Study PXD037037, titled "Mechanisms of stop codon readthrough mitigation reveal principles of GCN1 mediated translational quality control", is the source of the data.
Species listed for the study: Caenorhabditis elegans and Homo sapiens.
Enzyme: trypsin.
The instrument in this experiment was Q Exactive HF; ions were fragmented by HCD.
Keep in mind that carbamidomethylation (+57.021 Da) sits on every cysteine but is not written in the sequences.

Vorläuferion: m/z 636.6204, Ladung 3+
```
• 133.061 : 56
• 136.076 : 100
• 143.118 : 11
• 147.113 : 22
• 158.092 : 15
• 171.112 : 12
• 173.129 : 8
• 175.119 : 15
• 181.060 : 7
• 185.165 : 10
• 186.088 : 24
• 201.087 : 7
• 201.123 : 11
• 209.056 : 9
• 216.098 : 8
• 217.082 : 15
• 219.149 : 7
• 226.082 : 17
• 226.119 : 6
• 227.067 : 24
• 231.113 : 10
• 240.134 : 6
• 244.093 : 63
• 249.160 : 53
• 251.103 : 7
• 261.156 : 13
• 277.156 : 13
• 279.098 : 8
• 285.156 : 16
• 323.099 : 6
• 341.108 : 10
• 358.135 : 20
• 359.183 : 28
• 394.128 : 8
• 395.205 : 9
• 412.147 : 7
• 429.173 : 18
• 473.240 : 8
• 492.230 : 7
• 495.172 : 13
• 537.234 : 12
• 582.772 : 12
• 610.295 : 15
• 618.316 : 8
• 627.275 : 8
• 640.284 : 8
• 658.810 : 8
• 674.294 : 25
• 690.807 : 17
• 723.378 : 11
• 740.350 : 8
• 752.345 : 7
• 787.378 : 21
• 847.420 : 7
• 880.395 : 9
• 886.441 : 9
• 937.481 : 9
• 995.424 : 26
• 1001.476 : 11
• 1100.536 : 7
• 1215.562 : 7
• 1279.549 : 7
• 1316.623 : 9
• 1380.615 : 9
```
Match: DQNAVTDYDVLHM(ox)ENK, probability 99%
Formula: C79H122N22O31S
Mass error: +1.4 ppm
Intensity explained: 65%
Bonds covered: 13 of 15
Taxon: Caenorhabditis elegans
Order taken from the database: D1-Q2, M13-E14
Peak annotations: {"136.076": "imm Y", "244.093": "b_2+", "674.294": "y_5+", "227.067": "b_2-NH3+", "186.088": "int. NA", "147.113": "y_1+", "787.378": "y_6+", "358.135": "b_3+", "429.173": "b_4+", "690.807": "y_11++", "226.082": "b_2-H2O+", "285.156": "int. NAV", "610.295": "y_5-CH4SO+", "158.092": "int. NA-CO", "217.082": "int. TD", "495.172": "int. TDYD", "261.156": "y_2+", "582.772": "y_9++", "537.234": "y_4+", "171.112": "int. AV", "201.123": "int. VT", "1001.476": "y_8+", "723.378": "y_6-CH4SO+", "143.118": "int. AV-CO", "341.108": "b_3-NH3+", "886.441": "y_7+", "1380.615": "y_11+", "740.350": "y_12++", "394.128": "int. DYD", "173.129": "int. VT-CO", "658.810": "y_11-CH4SO++", "640.284": "y_10++", "216.098": "a_2+", "279.098": "int. DY", "251.103": "int. DY-CO", "1215.562": "y_10-CH4SO+", "412.147": "b_4-NH3+", "1100.536": "y_9-CH4SO+", "492.230": "y_8-H2O++"}